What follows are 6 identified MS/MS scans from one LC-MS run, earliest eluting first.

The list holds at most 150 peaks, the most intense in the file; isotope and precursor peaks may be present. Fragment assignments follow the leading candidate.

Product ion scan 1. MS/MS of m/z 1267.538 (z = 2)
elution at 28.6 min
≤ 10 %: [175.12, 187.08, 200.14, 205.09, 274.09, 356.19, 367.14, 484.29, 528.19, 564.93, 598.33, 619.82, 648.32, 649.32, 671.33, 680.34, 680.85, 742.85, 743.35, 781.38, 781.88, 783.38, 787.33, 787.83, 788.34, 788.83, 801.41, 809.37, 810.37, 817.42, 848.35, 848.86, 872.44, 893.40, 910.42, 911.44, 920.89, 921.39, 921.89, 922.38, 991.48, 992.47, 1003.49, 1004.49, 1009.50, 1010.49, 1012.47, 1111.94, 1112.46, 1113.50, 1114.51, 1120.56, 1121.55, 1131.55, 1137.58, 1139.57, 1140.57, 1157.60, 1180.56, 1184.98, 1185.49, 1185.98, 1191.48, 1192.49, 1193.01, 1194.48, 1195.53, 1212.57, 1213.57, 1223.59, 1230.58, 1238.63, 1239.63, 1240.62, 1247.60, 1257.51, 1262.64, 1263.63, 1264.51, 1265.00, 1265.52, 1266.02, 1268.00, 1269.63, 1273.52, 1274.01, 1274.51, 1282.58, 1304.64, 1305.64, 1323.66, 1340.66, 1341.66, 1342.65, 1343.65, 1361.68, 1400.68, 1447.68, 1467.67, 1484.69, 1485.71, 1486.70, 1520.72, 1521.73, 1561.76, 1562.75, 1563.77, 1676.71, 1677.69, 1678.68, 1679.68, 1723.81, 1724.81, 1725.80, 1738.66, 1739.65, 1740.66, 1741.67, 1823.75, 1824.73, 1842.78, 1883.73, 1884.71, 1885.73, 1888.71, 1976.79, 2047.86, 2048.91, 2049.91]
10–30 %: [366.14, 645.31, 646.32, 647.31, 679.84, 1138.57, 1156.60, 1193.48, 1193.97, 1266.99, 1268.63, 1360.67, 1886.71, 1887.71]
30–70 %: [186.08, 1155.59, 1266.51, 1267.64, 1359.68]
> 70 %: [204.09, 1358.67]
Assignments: 484.29: y4, 598.33: y5 +N, 356.19: b3 +NLQ, 809.37: b7, 910.42: b8 +T, 1009.50: b9 +V, 783.38: y7-NH3, 911.44: y8-NH3, 893.40: b8-NH3, 991.48: b9-H2O, 992.47: b9-NH3, 200.14: a2, 186.08: HexNAc-H2O oxonium, 204.09: HexNAc oxonium, 366.14: HexHexNAc oxonium, 528.19: Hex2HexNAc oxonium, 679.84: Y1(2+), 781.38: Y2(2+), 1155.59: Y0, 1358.67: Y1, 1561.76: Y2, 1723.81: Y3, 187.08: HexNAc-H2O oxonium M+1, 205.09: HexNAc oxonium M+1, 367.14: HexHexNAc oxonium M+1, 680.34: Y1(2+) M+1, 680.85: Y1(2+) M+2, 781.88: Y2(2+) M+1, 810.37: b7 M+1, 1156.60: Y0 M+1, 1157.60: Y0 M+2, 1359.68: Y1 M+1, 1360.67: Y1 M+2, 1361.68: Y1 M+3, 1724.81: Y3 M+1
Suggested sequence: NLQMAN(HexNAc2Hex6)HTVK
How sure: 90%
Alternative assignments: none
Chemical formula: C100H168N18O55S
Monoisotopic mass: 2533.0623 Da

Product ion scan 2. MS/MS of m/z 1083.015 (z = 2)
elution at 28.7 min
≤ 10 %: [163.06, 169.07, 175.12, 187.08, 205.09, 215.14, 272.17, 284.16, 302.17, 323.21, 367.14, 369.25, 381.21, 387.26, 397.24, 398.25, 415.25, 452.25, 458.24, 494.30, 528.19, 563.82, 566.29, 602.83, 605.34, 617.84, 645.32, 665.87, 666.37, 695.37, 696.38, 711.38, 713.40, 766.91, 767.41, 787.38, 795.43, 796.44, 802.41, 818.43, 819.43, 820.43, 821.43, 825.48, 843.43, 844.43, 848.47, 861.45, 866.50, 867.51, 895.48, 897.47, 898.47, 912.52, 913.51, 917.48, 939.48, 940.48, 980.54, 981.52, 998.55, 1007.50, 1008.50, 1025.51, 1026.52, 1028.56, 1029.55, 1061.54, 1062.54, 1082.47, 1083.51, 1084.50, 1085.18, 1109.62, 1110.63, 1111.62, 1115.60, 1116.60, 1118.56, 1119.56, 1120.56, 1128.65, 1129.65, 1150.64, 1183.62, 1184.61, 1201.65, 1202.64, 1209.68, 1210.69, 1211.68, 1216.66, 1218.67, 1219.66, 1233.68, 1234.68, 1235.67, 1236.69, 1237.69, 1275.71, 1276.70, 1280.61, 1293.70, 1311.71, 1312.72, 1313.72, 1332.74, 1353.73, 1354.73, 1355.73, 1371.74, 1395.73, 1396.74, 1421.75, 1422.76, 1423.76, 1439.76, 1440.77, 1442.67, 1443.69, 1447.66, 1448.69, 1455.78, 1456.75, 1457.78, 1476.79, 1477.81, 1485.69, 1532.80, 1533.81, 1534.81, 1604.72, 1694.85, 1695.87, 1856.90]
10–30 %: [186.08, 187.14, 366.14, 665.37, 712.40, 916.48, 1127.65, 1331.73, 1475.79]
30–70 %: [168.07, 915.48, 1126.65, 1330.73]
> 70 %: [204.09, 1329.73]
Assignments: 712.40: y6, 825.48: y7 +L, 912.52: y8 +S, 215.14: b2 +TI, 302.17: b3 +S, 415.25: b4 +L, 866.50: b8, 980.54: b9 +N, 695.37: y6-NH3, 895.48: y8-NH3, 284.16: b3-H2O, 397.24: b4-H2O, 494.30: b5-H2O, 187.14: a2, 387.26: a4, 168.07: HexNAc-2H2O oxonium, 186.08: HexNAc-H2O oxonium, 204.09: HexNAc oxonium, 366.14: HexHexNAc oxonium, 528.19: Hex2HexNAc oxonium, 563.82: Y0(2+), 665.37: Y1(2+), 766.91: Y2(2+), 1126.65: Y0, 1329.73: Y1, 1475.79: Y1+Fuc, 1532.80: Y2, 1694.85: Y3, 1856.90: Y4, 323.21: int(PPK), 452.25: int(PPKE), 566.29: int(PPKEN), 169.07: HexNAc-2H2O oxonium M+1, 187.08: HexNAc-H2O oxonium M+1, 205.09: HexNAc oxonium M+1, 367.14: HexHexNAc oxonium M+1, 398.25: b4-H2O M+1, 665.87: Y1(2+) M+1, 666.37: Y1(2+) M+2, 696.38: y6-NH3 M+1, 713.40: y6 M+1, 767.41: Y2(2+) M+1, 867.51: b8 M+1, 1127.65: Y0 M+1, 1128.65: Y0 M+2, 1129.65: Y0 M+3, 1330.73: Y1 M+1, 1331.73: Y1 M+2, 1332.74: Y1 M+3, 1476.79: Y1+Fuc M+1, 1533.81: Y2 M+1, 1534.81: Y2 M+2, 1695.87: Y3 M+1
Suggested sequence: TISLPPKEN(HexNAc2Hex3Fuc1)K
How sure: 90%
Alternative assignments: none
Chemical formula: C90H153N15O45
Monoisotopic mass: 2164.0145 Da

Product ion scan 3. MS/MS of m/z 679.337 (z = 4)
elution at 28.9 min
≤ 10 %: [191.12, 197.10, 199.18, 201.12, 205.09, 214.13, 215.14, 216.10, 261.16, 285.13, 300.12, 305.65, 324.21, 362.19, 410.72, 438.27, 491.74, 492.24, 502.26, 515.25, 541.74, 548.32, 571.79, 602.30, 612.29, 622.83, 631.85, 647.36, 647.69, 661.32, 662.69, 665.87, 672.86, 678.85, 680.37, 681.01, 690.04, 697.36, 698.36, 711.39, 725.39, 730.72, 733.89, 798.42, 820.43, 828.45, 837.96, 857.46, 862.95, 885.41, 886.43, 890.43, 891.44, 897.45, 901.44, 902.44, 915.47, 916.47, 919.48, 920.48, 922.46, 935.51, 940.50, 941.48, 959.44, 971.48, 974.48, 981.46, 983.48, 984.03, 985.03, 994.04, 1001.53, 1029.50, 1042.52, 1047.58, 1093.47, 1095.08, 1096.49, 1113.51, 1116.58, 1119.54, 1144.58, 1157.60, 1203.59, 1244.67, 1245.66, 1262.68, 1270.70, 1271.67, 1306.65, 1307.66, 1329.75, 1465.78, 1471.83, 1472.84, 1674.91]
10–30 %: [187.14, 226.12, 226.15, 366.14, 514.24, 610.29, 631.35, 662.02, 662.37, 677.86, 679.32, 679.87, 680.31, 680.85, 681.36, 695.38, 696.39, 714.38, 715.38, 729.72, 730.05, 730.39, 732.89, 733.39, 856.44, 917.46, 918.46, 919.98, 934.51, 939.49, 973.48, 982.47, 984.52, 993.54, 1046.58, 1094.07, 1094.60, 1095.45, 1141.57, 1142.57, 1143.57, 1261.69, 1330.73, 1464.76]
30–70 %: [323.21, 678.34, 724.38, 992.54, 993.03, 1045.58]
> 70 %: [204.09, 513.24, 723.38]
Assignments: 261.16: y2 +NK, 714.38: y6, 939.49: y8 +PQ, 1261.69: y11 +PPK, 631.35: y11(2+), 1471.83: y13 +PL, 214.13: b2 +GR, 513.24: b5 +PSD, 610.29: b6 +P, 305.65: b6(2+), 723.38: b7 +L, 362.19: b7(2+), 820.43: b8 +P, 410.72: b8(2+), 1045.58: b10 +PK, 1270.70: b12 +PQ, 798.42: b15(2+) +PEV, 919.48: b17(2+) +QN, 697.36: y6-NH3, 922.46: y8-NH3, 1244.67: y11-NH3, 622.83: y11-NH3(2+), 828.45: y15-H2O(2+), 197.10: b2-NH3, 695.38: a7, 204.09: HexNAc oxonium, 366.14: HexHexNAc oxonium, 662.02: Y0(3+), 729.72: Y1(3+), 992.54: Y0(2+), 1094.07: Y1(2+), 226.12: int(PQ), 226.15: int(PK), 300.12: int(PSD), 323.21: int(PPK), 548.32: int(PPKPQ), 205.09: HexNAc oxonium M+1, 324.21: int(PPK) M+1, 514.24: b5 M+1, 515.25: b5 M+2, 631.85: y11(2+) M+1, 696.39: a7 M+1, 698.36: y6-NH3 M+1, 715.38: y6 M+1, 724.38: b7 M+1, 725.39: b7 M+2, 730.05: Y1(3+) M+1, 730.39: Y1(3+) M+2, 730.72: Y1(3+) M+3, 919.98: b17(2+) M+1, 920.48: b17(2+) M+2, 993.03: Y0(2+) M+1, 993.54: Y0(2+) M+2, 994.04: Y0(2+) M+3, 1046.58: b10 M+1, 1047.58: b10 M+2, 1262.68: y11 M+1
Suggested sequence: GRPSDPLPPKPQPEVQN(HexNAc2Hex2)K
How sure: 90%
Alternative assignments: none
Chemical formula: C115H188N28O47
Monoisotopic mass: 2713.3182 Da

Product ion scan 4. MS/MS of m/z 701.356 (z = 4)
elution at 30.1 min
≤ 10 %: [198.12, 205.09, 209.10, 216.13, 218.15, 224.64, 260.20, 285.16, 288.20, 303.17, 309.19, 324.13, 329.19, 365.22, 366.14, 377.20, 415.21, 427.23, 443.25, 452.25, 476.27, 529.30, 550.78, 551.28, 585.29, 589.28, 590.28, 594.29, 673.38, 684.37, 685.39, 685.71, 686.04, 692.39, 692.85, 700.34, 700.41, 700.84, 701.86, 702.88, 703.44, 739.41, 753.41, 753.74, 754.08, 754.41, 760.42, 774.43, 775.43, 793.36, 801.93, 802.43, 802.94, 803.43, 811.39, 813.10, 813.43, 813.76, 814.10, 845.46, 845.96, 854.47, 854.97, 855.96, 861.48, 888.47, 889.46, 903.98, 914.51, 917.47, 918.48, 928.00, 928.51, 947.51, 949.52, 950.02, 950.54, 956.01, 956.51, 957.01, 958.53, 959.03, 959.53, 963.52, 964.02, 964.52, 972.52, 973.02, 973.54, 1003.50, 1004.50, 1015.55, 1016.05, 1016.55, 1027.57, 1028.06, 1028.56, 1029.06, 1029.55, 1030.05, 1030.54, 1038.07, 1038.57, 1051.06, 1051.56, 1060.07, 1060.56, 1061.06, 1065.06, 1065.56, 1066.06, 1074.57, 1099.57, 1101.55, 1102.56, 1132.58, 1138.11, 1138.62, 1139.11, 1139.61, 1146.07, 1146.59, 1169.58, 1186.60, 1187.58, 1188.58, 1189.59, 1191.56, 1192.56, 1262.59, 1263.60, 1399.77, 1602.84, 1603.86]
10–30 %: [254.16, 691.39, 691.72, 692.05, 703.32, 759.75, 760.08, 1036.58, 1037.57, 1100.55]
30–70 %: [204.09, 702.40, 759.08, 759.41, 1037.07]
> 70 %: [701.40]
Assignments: 218.15: y2 +AK, 365.22: y3 +F, 452.25: y4 +S, 861.48: y8, 958.53: y9 +P, 1399.77: y13, 254.16: b2 +RP, 224.64: b4(2+) +PP, 673.38: b6 +PQ, 854.47: b16(2+), 928.00: b17(2+) +F, 963.52: b18(2+) +A, 691.39: y13-H2O(2+), 949.52: y18-H2O(2+), 753.41: b7-NH3, 377.20: b7-NH3(2+), 845.46: b16-H2O(2+), 204.09: HexNAc oxonium, 366.14: HexHexNAc oxonium, 759.08: Y1(3+), 1036.58: Y0(2+), 1138.11: Y1(2+), 205.09: HexNAc oxonium M+1, 754.41: b7-NH3 M+1, 759.41: Y1(3+) M+1, 759.75: Y1(3+) M+2, 760.08: Y1(3+) M+3, 845.96: b16-H2O(2+) M+1, 854.97: b16(2+) M+1, 928.51: b17(2+) M+1, 950.02: y18-H2O(2+) M+1, 959.53: y9 M+1, 964.02: b18(2+) M+1, 964.52: b18(2+) M+2, 1037.07: Y0(2+) M+1, 1037.57: Y0(2+) M+2, 1038.07: Y0(2+) M+3, 1138.62: Y1(2+) M+1, 1139.11: Y1(2+) M+2, 1139.61: Y1(2+) M+3
Suggested sequence: RPPPPQPSTRPPQALSFAK with O-linked sugar of composition HexNAc2Hex2 (+730.264 Da); the site is not settled
How sure: 90%
Alternative assignments: none

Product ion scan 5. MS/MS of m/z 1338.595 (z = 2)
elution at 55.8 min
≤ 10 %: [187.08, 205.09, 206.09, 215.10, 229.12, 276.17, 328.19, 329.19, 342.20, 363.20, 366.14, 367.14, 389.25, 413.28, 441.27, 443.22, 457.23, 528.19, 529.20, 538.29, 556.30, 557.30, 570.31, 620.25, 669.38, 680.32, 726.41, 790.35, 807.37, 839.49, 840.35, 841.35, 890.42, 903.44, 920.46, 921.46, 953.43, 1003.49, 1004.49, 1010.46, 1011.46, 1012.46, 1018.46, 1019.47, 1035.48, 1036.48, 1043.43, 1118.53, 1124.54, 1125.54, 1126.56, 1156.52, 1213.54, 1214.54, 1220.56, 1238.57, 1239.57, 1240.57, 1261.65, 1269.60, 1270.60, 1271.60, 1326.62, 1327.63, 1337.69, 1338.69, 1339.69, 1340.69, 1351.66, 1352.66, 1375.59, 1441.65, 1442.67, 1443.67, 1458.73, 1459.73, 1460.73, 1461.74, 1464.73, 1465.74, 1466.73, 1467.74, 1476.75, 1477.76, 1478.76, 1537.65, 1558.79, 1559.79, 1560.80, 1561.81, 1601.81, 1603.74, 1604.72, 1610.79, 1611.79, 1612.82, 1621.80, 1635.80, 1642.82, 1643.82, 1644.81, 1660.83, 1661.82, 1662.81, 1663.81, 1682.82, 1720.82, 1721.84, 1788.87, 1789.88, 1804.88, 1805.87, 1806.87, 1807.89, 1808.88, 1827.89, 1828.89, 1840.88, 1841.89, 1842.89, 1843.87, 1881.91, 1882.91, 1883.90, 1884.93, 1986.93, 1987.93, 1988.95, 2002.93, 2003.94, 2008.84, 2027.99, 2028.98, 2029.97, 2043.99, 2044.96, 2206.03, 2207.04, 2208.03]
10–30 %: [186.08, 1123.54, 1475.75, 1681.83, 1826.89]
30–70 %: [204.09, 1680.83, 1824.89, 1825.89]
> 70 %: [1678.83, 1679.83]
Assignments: 363.20: y3 +STR, 920.46: y8, 1035.48: y9 +D, 328.19: b3 +VDL, 556.30: b5 +ID, 726.41: b7 +LG, 790.35: y7-NH3, 1018.46: y9-NH3, 186.08: HexNAc-H2O oxonium, 204.09: HexNAc oxonium, 366.14: HexHexNAc oxonium, 528.19: Hex2HexNAc oxonium, 1475.75: Y0, 1678.83: Y1, 1824.89: Y1+Fuc, 1881.91: Y2, 2206.03: Y4, 229.12: int(DL), 342.20: int(DLI), 457.23: int(DLID), 187.08: HexNAc-H2O oxonium M+1, 205.09: HexNAc oxonium M+1, 206.09: HexNAc oxonium M+2, 329.19: b3 M+1, 367.14: HexHexNAc oxonium M+1, 529.20: Hex2HexNAc oxonium M+1, 557.30: b5 M+1, 921.46: y8 M+1, 1019.47: y9-NH3 M+1, 1036.48: y9 M+1, 1476.75: Y0 M+1, 1477.76: Y0 M+2, 1478.76: Y0 M+3, 1679.83: Y1 M+1, 1680.83: Y1 M+2, 1681.83: Y1 M+3, 1825.89: Y1+Fuc M+1, 1826.89: Y1+Fuc M+2, 1827.89: Y1+Fuc M+3, 1882.91: Y2 M+1, 1883.90: Y2 M+2, 2207.04: Y4 M+1, 2208.03: Y4 M+2
Suggested sequence: VDLIDLGLC(cam)N(HexNAc2Hex4Fuc1)STR
How sure: 90%
Alternative assignments: none
Chemical formula: C107H182N20O56S
Monoisotopic mass: 2675.1729 Da

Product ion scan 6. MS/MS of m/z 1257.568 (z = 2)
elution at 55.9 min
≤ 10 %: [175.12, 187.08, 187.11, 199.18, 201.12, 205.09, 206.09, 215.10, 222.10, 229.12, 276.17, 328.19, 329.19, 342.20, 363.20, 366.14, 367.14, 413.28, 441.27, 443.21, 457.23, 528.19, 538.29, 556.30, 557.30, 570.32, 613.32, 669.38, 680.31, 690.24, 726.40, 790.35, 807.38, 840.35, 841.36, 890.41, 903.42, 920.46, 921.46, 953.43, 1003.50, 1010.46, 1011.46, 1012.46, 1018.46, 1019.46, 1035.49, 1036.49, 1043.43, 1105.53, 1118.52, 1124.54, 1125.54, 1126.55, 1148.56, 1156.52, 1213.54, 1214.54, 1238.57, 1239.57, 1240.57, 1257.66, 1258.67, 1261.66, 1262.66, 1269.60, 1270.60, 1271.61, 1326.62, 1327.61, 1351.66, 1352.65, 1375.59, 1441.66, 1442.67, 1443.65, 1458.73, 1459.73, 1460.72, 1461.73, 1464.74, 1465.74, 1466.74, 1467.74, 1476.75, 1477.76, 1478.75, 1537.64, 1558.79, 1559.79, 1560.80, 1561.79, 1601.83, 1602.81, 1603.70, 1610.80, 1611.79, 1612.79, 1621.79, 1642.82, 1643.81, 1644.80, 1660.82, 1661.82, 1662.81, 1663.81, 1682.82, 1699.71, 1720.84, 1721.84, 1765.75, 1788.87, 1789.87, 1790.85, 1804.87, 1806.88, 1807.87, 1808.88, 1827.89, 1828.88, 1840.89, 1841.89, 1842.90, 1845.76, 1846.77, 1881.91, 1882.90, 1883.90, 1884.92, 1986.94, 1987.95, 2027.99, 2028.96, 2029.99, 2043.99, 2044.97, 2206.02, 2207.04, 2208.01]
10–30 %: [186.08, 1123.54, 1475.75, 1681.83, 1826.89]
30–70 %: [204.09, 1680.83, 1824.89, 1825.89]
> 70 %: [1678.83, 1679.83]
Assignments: 175.12: y1 +R, 363.20: y3 +ST, 807.38: y7, 920.46: y8 +L, 1035.49: y9 +D, 1261.66: y11 +LI, 215.10: b2 +VD, 328.19: b3 +L, 556.30: b5 +ID, 726.40: b7 +LG, 790.35: y7-NH3, 1018.46: y9-NH3, 186.08: HexNAc-H2O oxonium, 204.09: HexNAc oxonium, 366.14: HexHexNAc oxonium, 528.19: Hex2HexNAc oxonium, 1475.75: Y0, 1678.83: Y1, 1824.89: Y1+Fuc, 1881.91: Y2, 2206.02: Y4, 201.12: int(DL-CO), 229.12: int(DL), 342.20: int(DLI), 457.23: int(DLID), 187.08: HexNAc-H2O oxonium M+1, 205.09: HexNAc oxonium M+1, 206.09: HexNAc oxonium M+2, 329.19: b3 M+1, 367.14: HexHexNAc oxonium M+1, 557.30: b5 M+1, 921.46: y8 M+1, 1019.46: y9-NH3 M+1, 1036.49: y9 M+1, 1262.66: y11 M+1, 1476.75: Y0 M+1, 1477.76: Y0 M+2, 1478.75: Y0 M+3, 1679.83: Y1 M+1, 1680.83: Y1 M+2, 1681.83: Y1 M+3, 1825.89: Y1+Fuc M+1, 1826.89: Y1+Fuc M+2, 1827.89: Y1+Fuc M+3, 1882.90: Y2 M+1, 1883.90: Y2 M+2, 1884.92: Y2 M+3, 2207.04: Y4 M+1
Suggested sequence: VDLIDLGLC(cam)N(HexNAc2Hex3Fuc1)STR
How sure: 90%
Alternative assignments: none
Chemical formula: C101H172N20O51S
Monoisotopic mass: 2513.1201 Da

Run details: Taxonomy: Ovis aries. Label-free shotgun proteomics of sperm from tropically adapted hair rams classified as high or low semen freezability based on the loss of post-thaw motility. Each ram contributed two pooled sperm samples, from odd- and even-numbered collection days, each run in technical duplicate. The aim was to find proteins linked to sperm cryotolerance. Recorded for this sample: strain: hair sheep. Enzyme: trypsin. The mass spectrometer was Q Exactive Plus.